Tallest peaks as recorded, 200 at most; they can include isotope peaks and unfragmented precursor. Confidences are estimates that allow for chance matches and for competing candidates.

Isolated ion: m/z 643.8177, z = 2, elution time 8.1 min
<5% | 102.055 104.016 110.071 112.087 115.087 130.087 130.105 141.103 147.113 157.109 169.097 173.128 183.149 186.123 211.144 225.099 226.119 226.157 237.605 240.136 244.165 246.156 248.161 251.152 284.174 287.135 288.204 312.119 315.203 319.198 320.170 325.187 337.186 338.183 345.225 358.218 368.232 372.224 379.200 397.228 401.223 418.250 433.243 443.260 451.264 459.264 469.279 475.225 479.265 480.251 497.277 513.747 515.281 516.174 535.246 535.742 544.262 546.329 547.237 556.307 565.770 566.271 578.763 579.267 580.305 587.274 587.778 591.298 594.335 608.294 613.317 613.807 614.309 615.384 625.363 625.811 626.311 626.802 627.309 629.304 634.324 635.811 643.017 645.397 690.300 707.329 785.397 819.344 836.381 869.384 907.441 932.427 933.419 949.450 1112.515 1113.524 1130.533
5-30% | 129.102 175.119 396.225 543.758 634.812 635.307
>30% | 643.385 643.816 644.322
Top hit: ISHLEC[Propionamide]DSRR (0.75)
Peak identities: 102.055 (imm E), 110.071 (imm H), 112.087 (imm R-NH3), 157.109 (y(1)-H2O), 173.128 (a(2)), 175.119 (y(1)), 225.099 (int SH), 251.152 (int HL), 320.170 (b(3)-H2O), 338.183 (b(3)), 401.223 (y(3)-NH3), 418.250 (y(3)), 451.264 (b(4)), 475.225 (y(7)^2), 535.246 (y(8)-NH3^2), 543.758 (y(8)^2), 544.262 (y(8)^2 iso1), 578.763 (y(9)-NH3^2), 579.267 (y(9)-NH3^2 iso1), 580.305 (b(5)), 587.274 (y(9)^2), 587.778 (y(9)^2 iso1), 634.812 (parent-H2O^2), 635.307 (parent-NH3^2), 635.811 (parent-NH3^2 iso1), 643.816 (parent^2), 644.322 (parent^2 iso1), 690.300 (y(5)-NH3), 707.329 (y(5)), 819.344 (y(6)-NH3), 836.381 (y(6)), 869.384 (b(7)), 932.427 (y(7)-NH3), 949.450 (y(7)), 1112.515 (b(9)), 1113.524 (b(9) iso1)

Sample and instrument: Sample from Akkermansia muciniphila ATCC BAA-835. Experimental condition: strain: MucT (ATCC BAA-835); material: cells; medium: basal medium; treatment: vehicle control; time: 21 h. Enzyme used for proteolysis: trypsin. Run on Orbitrap Exploris 480, fragmented with HCD.